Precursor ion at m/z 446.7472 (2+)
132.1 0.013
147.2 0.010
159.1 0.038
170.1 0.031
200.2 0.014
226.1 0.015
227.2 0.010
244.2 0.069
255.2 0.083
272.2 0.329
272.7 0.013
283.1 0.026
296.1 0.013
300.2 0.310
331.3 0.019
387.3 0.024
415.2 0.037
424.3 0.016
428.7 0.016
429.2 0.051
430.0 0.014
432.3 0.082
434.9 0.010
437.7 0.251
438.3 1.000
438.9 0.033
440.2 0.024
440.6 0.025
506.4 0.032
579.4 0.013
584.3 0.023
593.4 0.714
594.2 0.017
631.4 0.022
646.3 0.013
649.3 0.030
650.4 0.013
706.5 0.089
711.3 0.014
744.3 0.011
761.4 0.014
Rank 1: WLSYVPK, probability 99%
Mods: none
Formula: C45H65N9O10
Monoisotopic mass: 891.4854 Da
Error: -6.3 ppm
Explained intensity: 54%
Protein: Acetyl-CoA carboxylase (AB1Y20_014521, A0AB34IBJ9)
Location: 1772-1778
Taxon: Prymnesium parvum
Neutral mass: 891.480 Da
Peak labels:
| m/z | ion |
|---|---|
| 147.2 | y1 |
| 244.2 | y2 |
| 506.4 | y4 |
| 593.4 | y5 |
| 706.5 | y6 |
| 300.2 | b2 |
| 387.3 | b3 |
| 649.3 | b5 |
| 283.1 | b2-NH3 |
| 631.4 | b5-H2O |
| 272.2 | a2 |
| 437.7 | precursor-H2O++ |
| 594.2 | y5 isotope |
| 650.4 | b5 isotope |

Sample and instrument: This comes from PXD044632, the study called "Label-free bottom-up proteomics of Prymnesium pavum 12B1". Taxonomy: Prymnesium parvum. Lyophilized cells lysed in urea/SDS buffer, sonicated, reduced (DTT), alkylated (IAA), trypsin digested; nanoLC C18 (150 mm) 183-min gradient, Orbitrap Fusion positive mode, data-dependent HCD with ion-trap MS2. Sample conditions: strain: 12B1; material: lyophilized cell pellet; extract: tryptic peptides (urea/SDS lysate). Peptides were generated by digestion with trypsin. Precursors were fragmented using CID; instrument: Orbitrap Fusion. MS2 resolution: low (0.5 m/z tolerance).